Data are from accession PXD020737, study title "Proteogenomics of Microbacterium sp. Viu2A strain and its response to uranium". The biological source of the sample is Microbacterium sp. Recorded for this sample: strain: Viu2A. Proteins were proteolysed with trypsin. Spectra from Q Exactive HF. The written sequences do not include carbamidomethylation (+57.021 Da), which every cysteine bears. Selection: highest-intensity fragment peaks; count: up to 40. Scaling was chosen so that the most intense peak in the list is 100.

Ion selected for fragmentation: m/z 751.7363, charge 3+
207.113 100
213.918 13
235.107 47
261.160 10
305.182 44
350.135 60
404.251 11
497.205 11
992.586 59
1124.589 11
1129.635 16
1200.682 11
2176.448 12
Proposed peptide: AYDFVKETVAHGGTILFVGTK [0.90]
Monoisotopic mass: 2252.1841 Da
Protein match: 30S ribosomal protein S2 (rpsB, A0ACD4B1K3)
Precursor neutral mass: 2252.187 Da
Order not fixed by the main ion series: A1-Y2, V5-V9, G12-F17, G19-K21
Interpreted peaks: {"a2": 207.113, "b2": 235.107, "int(LF)": 261.160, "y3": 305.182, "b3": 350.135, "y4": 404.251, "b4": 497.205, "y10": 992.586, "y11": 1129.635, "y12": 1200.682}